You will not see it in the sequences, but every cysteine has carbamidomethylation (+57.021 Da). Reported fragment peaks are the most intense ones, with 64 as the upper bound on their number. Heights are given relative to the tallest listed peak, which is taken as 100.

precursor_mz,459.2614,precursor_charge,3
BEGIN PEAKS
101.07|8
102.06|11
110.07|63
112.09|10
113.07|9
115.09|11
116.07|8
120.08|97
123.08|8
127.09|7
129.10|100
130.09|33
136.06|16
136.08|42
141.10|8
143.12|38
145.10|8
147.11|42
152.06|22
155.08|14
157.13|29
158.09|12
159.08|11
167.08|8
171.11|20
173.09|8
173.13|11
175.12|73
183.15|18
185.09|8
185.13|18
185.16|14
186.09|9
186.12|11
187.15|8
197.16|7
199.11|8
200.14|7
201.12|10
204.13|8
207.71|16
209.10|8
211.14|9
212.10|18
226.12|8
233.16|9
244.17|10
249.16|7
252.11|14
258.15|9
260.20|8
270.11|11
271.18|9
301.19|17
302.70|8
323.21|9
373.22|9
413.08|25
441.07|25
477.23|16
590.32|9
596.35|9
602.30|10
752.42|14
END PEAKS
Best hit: KIASTLTALSNEK
Conf.: 90%
Also possible: none found
PTMs: none
Intensity explained: 19%
Backbone bonds with an ion: 3 of 12
Protein: Eukaryotic translation initiation factor 3 subunit J (hcr-1, Q7S931)
Location: 212-224
Species: Neurospora crassa
Observed mass: 1374.762 Da
Matched peaks: 147.11 is y1+, 477.23 is y4+, 590.32 is y5+, 129.10 is y1-H2O+, 130.09 is y1-NH3+, 258.15 is y2-H2O+, 102.06 is immonium E

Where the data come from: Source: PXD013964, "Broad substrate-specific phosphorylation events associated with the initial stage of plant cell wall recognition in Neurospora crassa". The sample was taken from Neurospora crassa. The digestion used trypsin. Spectrometer: Q Exactive.